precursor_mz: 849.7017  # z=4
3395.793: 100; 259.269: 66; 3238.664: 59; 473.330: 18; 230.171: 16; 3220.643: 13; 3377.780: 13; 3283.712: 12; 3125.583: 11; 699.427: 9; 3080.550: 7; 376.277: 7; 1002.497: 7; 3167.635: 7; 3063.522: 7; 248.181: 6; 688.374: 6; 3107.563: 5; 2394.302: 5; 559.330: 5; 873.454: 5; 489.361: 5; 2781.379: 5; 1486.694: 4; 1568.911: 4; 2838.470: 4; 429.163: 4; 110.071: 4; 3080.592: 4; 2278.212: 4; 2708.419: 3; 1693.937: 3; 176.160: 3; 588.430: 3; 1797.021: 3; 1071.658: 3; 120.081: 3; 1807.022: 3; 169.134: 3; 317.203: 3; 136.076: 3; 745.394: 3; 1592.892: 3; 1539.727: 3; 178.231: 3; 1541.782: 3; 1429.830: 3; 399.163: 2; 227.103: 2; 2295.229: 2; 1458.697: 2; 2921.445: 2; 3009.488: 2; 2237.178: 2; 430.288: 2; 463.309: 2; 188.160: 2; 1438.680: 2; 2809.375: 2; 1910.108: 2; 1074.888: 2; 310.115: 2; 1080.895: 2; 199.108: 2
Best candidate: (tmt)-SLEEGQEVSFEIVEGNRGPQASNVVK(tmt)L and a sodium ion in place of a proton (+21.982 Da), position not fixed by the fragments
Certainty: fairly confident
Neutral mass: 3394.778 Da
Matched peaks:
immonium F 120.081
tag ion 230.171
b1 317.203
b2 430.288
y2 489.361
b3 559.330
y3 588.430
b4 688.374
y11^2 699.427
b5 745.394
b6 873.454
b7 1002.497
a11 1458.697
b11 1486.694
y13 1568.911
y15 1797.021
y16 1910.108
y19-17 2278.212
y19 2295.229
y20 2394.302
y23 2708.419
parent 3395.793

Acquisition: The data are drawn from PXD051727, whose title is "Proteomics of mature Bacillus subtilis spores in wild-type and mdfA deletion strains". This sample is of Bacillus subtilis PY79 origin. Recorded for this sample: strain: PY79; material: mature spores; extract: high pH reversed-phase peptide fraction; fraction: 4. The sample was digested using trypsin. Instrument: Orbitrap Fusion.